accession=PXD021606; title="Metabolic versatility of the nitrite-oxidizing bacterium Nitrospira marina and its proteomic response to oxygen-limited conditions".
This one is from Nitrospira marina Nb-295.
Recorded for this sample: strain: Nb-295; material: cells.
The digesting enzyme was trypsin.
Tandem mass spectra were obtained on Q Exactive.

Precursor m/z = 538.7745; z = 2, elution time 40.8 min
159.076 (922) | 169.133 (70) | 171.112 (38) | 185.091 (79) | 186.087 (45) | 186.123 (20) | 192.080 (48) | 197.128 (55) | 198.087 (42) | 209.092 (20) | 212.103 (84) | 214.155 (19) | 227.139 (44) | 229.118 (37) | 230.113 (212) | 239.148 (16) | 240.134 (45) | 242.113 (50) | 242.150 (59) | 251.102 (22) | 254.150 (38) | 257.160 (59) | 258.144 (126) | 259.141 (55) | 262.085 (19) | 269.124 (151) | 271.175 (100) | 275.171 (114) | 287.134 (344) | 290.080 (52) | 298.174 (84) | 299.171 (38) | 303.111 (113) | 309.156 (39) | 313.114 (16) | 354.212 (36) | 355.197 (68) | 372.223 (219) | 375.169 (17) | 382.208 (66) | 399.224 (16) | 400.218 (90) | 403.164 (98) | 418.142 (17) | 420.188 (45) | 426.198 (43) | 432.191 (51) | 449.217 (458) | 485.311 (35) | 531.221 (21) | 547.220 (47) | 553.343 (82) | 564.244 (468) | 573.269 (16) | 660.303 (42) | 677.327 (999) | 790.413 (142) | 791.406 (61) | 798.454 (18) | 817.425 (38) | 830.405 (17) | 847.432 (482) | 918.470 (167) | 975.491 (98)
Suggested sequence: TGAGILDC(pam)QK (90%)
Modified residues: propionamide on C8 | Precursor error: +1.2 ppm | Intensity explained: 82% | Order not fixed by the main ion series: Q9-K10
Matched peaks:
275.171  y2
449.217  y3
564.244  y4
677.327  y5
790.413  y6
847.432  y7
918.470  y8
975.491  y9
159.076  b2
230.113  b3
287.134  b4
400.218  b5
257.160  y2-H2O
258.144  y2-NH3
432.191  y3-NH3
547.220  y4-NH3
660.303  y5-NH3
830.405  y7-NH3
212.103  b3-H2O
269.124  b4-H2O
382.208  b5-H2O
259.141  a4
372.223  a5
171.112  int. GI
186.087  int. GAG
229.118  int. LD
242.150  int. AGI
262.085  int. DC(pam)-CO
290.080  int. DC(pam)
299.171  int. GAGI
303.111  int. C(pam)Q
399.224  int. GILD
403.164  int. LDC(pam)
531.221  int. LDC(pam)Q